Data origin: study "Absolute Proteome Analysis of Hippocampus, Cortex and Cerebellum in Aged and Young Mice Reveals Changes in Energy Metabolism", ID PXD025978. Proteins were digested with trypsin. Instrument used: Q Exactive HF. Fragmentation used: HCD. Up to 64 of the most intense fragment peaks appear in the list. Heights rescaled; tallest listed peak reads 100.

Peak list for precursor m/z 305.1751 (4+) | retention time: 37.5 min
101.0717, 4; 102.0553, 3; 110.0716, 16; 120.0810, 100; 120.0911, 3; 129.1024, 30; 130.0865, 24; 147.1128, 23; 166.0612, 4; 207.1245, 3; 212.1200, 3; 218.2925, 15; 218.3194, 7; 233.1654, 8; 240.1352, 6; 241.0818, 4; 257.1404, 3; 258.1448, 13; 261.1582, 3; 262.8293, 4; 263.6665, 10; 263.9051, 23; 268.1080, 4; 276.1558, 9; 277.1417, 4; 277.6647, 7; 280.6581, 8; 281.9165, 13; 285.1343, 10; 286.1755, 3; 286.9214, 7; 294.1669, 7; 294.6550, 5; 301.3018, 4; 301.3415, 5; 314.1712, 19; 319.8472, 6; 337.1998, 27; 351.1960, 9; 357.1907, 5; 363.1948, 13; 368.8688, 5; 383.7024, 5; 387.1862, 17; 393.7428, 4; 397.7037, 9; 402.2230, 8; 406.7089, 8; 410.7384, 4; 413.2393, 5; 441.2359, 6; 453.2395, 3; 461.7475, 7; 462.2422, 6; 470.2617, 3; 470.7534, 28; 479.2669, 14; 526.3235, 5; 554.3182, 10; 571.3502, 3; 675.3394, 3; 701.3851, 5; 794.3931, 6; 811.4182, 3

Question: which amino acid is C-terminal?
Lysine (K).

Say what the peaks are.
{"147.1128": "y1", "276.1558": "y2", "410.7384": "y6²⁺", "479.2669": "y7²⁺", "319.8472": "y7³⁺", "240.1352": "y7⁴⁺", "368.8688": "y8³⁺", "261.1582": "b2", "554.3182": "b4", "277.6647": "b4²⁺", "701.3851": "b5", "351.1960": "b5²⁺", "129.1024": "y1-H2O", "130.0865": "y1-NH3", "258.1448": "y2-H2O", "387.1862": "y3-NH3", "402.2230": "y6-NH3²⁺", "470.2617": "y7-H2O²⁺", "470.7534": "y7-NH3²⁺", "233.1654": "a2", "526.3235": "a4", "257.1404": "internal-FH-CO", "285.1343": "internal-FH", "294.1669": "internal-HR", "441.2359": "internal-FHR", "101.0717": "immonium Q", "102.0553": "immonium E", "110.0716": "immonium H", "120.0810": "immonium F"}

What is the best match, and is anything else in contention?
LFHRFLQEK - 99%